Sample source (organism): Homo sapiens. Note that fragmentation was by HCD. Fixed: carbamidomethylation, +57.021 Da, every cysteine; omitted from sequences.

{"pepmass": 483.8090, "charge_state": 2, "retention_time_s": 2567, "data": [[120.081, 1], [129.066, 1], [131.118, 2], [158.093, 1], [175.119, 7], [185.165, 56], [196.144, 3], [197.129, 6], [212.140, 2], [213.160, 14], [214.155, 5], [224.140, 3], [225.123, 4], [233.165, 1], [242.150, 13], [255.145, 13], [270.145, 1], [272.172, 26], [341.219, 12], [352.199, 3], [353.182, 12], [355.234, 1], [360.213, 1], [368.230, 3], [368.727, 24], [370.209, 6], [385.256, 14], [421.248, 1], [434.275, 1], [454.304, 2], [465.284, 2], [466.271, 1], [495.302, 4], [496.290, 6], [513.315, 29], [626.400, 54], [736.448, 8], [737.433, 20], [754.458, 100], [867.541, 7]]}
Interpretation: VIQLQLPR (confidence 99%)
PTMs: none
Elemental formula: C44H79N13O11
Neutral mass: 965.603 Da
Fragment matches: y1-NH3 = 158.093; y1 = 175.119; a2 = 185.165; b2 = 213.160; internal IQ-CO = 214.155; internal IQ = 242.150; y2-NH3 = 255.145; y2 = 272.172; b3 = 341.219; internal IQL = 355.234; y3-NH3 = 368.230; internal QLQ = 370.209; y3 = 385.256; y7++ = 434.275; b4 = 454.304; y4-H2O = 495.302; y4-NH3 = 496.290; y4 = 513.315; y5 = 626.400; y6-NH3 = 737.433; y6 = 754.458; y7 = 867.541